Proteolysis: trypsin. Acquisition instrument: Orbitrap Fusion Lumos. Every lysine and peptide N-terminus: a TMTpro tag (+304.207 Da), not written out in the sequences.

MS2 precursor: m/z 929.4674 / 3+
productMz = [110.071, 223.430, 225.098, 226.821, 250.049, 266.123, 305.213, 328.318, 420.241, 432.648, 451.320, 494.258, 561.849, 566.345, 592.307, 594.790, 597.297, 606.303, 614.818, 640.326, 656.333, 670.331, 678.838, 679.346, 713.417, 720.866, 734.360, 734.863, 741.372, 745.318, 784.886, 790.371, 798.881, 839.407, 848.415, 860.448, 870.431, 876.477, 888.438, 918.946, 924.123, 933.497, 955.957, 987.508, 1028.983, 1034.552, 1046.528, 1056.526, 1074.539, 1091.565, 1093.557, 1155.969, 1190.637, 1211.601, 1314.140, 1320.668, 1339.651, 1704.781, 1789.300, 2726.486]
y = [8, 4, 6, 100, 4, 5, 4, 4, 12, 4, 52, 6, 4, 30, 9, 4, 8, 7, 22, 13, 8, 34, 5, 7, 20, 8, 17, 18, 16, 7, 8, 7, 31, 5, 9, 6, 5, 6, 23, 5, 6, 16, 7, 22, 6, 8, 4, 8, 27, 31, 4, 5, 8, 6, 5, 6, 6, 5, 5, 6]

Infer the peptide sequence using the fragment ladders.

Precursor at m/z 929.4674 and 3+, hence neutral mass 2785.380 Da.

y series, reading in from the C-terminus, initial value water plus a proton (19.018):
y1 451.320: +432.302 = K(+304.21)
y2 566.345: +115.025 = D
y3 713.417: +147.072 = F
y4 876.477: +163.060 = Y
y5 933.497: +57.020 = G
y6 1034.552: +101.055 = T
y7 1091.565: +57.013 = G
y8 1190.637: +99.072 = V
From the final y ion to the whole peptide (MH+): 1595.75 = a gap, left open

Start at 1.007 (a proton) and follow the b series from the N-terminus:
b1 420.241: +419.234 = D with the terminal +304.21
b3 640.326: +220.085 = a gap that could be G + Y
b4 741.372: +101.046 = T
b5 888.438: +147.066 = F
b6 987.508: +99.070 = V
b7 1074.539: +87.031 = S
b8 1211.601: +137.062 = H
b9 1339.651: +128.050 = Q

b 1339.651 plus y 1190.637 differs from the neutral mass plus two protons by 257.11 = a gap that could be A + W, or E + Q

These steps get as far as D(220.085 Da)TFVSHQ(257.11 Da)VGTGYFDK, leaving the gaps open.

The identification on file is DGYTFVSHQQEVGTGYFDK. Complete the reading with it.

GY weighs 220.085, for the gap of 220.085.
QE weighs 257.101, for the gap of 257.11.
The peptide's calculated mass is 2785.384 Da.

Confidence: very high
Peak assignments: immonium H 110.07, internal SH 225.10, internal HQ 266.12, cleaved tag 305.21, b(1) 420.24, y(1) 451.32, y(2) 566.35, b(8)-H2O 2+ 597.30, b(8) 2+ 606.30, b(3) 640.33, b(9) 2+ 670.33, y(3) 713.42, b(10) 2+ 734.36, b(10) 2+ isotope 734.86, b(4) 741.37, b(11)-NH3 2+ 790.37, b(11) 2+ 798.88, b(12)-H2O 2+ 839.41, b(12) 2+ 848.42, a(5) 860.45, b(5)-H2O 870.43, y(4) 876.48, b(5) 888.44, y(5) 933.50, b(15) 2+ 955.96, b(6) 987.51, b(16)-NH3 2+ 1028.98, y(6) 1034.55, b(7)-H2O 1056.53, b(7) 1074.54, y(7) 1091.57, y(8) 1190.64, b(8) 1211.60, b(9) 1339.65